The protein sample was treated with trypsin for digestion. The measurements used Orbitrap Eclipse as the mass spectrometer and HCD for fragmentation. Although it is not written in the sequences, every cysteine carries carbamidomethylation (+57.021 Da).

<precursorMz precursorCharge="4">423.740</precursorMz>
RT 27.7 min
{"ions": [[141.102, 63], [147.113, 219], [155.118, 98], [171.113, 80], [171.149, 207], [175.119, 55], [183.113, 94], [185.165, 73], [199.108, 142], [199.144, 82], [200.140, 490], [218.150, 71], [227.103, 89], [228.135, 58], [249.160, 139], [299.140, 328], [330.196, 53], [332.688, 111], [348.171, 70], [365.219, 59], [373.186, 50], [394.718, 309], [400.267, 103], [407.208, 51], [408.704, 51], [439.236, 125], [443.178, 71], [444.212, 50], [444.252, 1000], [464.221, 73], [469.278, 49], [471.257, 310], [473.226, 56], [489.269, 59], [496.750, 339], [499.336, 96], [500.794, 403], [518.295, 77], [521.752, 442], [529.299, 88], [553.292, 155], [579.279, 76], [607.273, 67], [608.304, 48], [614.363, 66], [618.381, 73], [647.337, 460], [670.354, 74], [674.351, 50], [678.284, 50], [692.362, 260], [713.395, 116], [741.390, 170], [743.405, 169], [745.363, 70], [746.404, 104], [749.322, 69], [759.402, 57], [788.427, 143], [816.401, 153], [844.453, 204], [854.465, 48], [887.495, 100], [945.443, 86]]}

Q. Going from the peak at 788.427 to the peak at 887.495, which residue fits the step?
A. The gap equals 99.068 and corresponds to valine (V), which has a residue mass of 99.068.

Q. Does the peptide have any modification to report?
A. None to report.

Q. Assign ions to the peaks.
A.
- 147.113: y_1 +K
- 218.150: y_2 +A
- 330.196: y_6^2
- 788.427: y_7 +E
- 394.718: y_7^2
- 887.495: y_8 +V
- 444.252: y_8^2
- 500.794: y_9^2 +I
- 529.299: b_5
- 692.362: b_6 +Y
- 200.140: y_2-18
- 674.351: b_6-18

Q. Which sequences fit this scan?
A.
1) LKETGYIVERPSTAK (near certain)
Probable co-eluting peptide: NIPEAHQDAFK, charge 3, m/z 423.88; its peaks: b_2 228.135, y_3 365.219, y_5 608.304, y_6 745.363, y_7 816.401, y_8 945.443